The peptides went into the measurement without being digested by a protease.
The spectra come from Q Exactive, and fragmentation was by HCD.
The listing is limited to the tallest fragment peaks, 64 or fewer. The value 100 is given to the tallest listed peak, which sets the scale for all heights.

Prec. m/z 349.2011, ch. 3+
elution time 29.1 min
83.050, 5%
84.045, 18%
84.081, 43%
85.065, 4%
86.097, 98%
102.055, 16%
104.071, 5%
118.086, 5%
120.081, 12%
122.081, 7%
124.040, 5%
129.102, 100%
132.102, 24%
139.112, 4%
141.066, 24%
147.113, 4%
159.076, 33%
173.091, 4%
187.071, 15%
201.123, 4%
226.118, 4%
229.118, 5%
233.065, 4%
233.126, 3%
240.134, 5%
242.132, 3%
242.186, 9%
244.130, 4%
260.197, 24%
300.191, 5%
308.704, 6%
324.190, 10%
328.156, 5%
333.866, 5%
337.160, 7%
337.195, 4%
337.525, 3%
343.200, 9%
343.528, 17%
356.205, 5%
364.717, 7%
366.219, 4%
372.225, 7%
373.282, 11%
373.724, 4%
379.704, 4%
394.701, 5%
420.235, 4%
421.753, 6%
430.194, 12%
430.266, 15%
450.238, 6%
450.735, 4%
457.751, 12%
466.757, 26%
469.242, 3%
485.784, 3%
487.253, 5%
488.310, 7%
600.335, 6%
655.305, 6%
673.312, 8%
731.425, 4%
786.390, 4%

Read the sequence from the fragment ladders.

The precursor ion (m/z 349.2011, charge 3+) has a neutral mass of 1044.581 Da.

y ions, from the C-terminus, starting at water plus a proton (19.018):
y1 132.102: +113.084 = L/I
y2 260.197: +128.095 = K
y3 373.282: +113.085 = L/I
y4 488.310: +115.028 = D
y6 731.425: +243.115 = a gap consistent with D + K, or G + W, or R + S
Remaining mass between the last y ion and MH+: 314.16 = a gap consistent with K + W

b-ion ladder, read starting at the N-terminus, from a single proton (1.007):
b 187.071: +186.064 = a gap consistent with W, or A + D, or E + G
b 430.194: +243.123 = a gap consistent with D + K, or R + S
b 673.312: +243.118 = a gap consistent with D + K, or G + W, or R + S
From: last b ion; to: whole peptide (MH+ - H2O); difference: 354.27 = an unread stretch

The complement of y 731.425 lies 128.10 from b 187.071: K
The complement of y 731.425 lies 115.02 from b 430.194: D
The complement of y 488.310 lies 128.09 from b 430.194: K

From these steps alone: <186.064>KDKDLKL. L = Leu or Ile.

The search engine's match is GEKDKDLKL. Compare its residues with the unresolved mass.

- GE: calculated 186.064, observed 186.064
Its calculated mass is 1044.582 Da, and the precursor gives 1044.581.

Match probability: 99%
Interpreted peaks:
| m/z | ion |
|---|---|
| 84.045 | imm E-H2O |
| 84.081 | imm K-NH3 |
| 86.097 | imm L/I |
| 102.055 | imm E |
| 132.102 | y(1) |
| 159.076 | a(2) |
| 187.071 | b(2) |
| 201.123 | internal DL-CO |
| 229.118 | internal DL |
| 242.186 | y(2)-H2O |
| 244.130 | internal KD |
| 260.197 | y(2) |
| 300.191 | y(5)-NH3 2+ |
| 308.704 | y(5) 2+ |
| 328.156 | b(6)-H2O 2+ |
| 337.160 | b(6) 2+ |
| 343.200 | p-H2O 3+ |
| 343.528 | p-NH3 3+ |
| 366.219 | y(6) 2+ |
| 372.225 | internal KDK |
| 373.282 | y(3) |
| 421.753 | y(7)-NH3 2+ |
| 430.194 | b(4) |
| 430.266 | y(7) 2+ |
| 457.751 | b(8) 2+ |
| 485.784 | y(8)-H2O 2+ |
| 487.253 | internal KDKD |
| 488.310 | y(4) |
| 655.305 | b(6)-H2O |
| 673.312 | b(6) |
| 731.425 | y(6) |